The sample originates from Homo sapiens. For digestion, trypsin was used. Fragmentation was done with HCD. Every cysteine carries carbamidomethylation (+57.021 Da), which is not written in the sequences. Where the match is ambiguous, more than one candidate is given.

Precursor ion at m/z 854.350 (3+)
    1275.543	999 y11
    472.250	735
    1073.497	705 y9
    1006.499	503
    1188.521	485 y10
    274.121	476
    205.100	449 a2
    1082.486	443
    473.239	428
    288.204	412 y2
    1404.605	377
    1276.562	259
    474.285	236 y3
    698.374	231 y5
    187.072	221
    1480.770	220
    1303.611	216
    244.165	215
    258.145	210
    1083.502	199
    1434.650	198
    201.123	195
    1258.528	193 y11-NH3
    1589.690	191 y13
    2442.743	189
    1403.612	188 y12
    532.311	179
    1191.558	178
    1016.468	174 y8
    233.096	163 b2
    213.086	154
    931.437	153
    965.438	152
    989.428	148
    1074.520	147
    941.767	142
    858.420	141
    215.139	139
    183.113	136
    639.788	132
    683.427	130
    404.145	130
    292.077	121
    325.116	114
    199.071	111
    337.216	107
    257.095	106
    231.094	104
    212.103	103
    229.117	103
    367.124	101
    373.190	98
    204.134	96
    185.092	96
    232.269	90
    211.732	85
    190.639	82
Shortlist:
1. MTN(deam)GETSSYWQSDGSACSHWIR - firm, 98%
PTMs: deamidation on N3; Molecular formula: C107H153N31O39S2; Calculated monoisotopic mass: 2560.0383 Da; Matched intensity: 34%; Cleavages seen: 10 of 21; Protein match: Zinc finger ZZ-type and EF-hand domain-containing protein 1 (ZZEF1, O43149)